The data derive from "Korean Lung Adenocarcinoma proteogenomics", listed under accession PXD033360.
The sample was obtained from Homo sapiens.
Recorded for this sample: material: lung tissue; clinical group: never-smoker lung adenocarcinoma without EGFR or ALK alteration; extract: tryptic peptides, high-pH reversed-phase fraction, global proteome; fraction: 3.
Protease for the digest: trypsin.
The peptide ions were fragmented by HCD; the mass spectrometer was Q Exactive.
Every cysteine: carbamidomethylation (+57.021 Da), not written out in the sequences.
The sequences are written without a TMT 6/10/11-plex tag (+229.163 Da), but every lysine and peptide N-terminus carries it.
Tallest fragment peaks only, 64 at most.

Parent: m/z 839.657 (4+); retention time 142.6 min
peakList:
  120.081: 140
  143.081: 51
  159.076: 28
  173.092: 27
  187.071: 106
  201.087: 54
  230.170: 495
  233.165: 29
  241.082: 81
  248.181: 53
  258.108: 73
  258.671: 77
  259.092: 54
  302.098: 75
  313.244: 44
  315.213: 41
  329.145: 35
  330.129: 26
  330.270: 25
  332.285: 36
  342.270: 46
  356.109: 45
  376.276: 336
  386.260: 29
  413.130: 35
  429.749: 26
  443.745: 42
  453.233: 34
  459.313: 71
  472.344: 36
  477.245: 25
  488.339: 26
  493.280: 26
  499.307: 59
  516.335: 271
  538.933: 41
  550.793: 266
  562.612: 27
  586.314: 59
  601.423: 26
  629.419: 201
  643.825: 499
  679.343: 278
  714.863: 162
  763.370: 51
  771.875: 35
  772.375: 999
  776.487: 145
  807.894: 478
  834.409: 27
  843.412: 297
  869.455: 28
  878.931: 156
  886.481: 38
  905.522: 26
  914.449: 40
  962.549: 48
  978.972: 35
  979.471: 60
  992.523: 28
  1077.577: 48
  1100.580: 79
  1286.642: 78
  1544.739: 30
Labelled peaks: immonium F (120.081), internal AA (143.081), internal DA-CO (159.076), internal AE-CO (173.092), internal DA (187.071), internal AE (201.087), intact tag (230.170), internal EE-H2O (241.082), internal ADA (258.108), internal EE (259.092), internal DAD (302.098), internal ADAA (329.145), internal AEE (330.129), y1+ (376.276), b5++ (443.745), y2-CH4SO+ (459.313), b6++ (493.280), y3-CH4SO+ (516.335), b7++ (550.793), b8++ (586.314), y4-CH4SO+ (629.419), b9++ (643.825), b10++ (679.343), b11++ (714.863), b12-H2O++ (763.370), b12++ (772.375), y5-CH4SO+ (776.487), b13++ (807.894), b14-H2O++ (834.409), b14++ (843.412), b5-NH3+ (869.455), b15++ (878.931), b5+ (886.481), b16++ (914.449), y7-CH4SO+ (962.549), b17++ (978.972), b17++ isotope (979.471), y8-CH4SO+ (1077.577), b7+ (1100.580), b9+ (1286.642)
Rank 1: LREEEVDADAADAAAAEEEDGEFLGM[Oxidation]K 90%
PTMs: oxidation on M26
Elemental formula: C135[13C]8H225N33[15N]2O55S
Calculated mass: 3354.5815 Da
Bond coverage: 14 of 26
Source protein: Protein YIPF3 (YIPF3, Q9GZM5)
Location: 57-83
Organism: Homo sapiens
Measured neutral mass: 3354.599 Da
Stretches of unproven order: L1-E5, E18-M26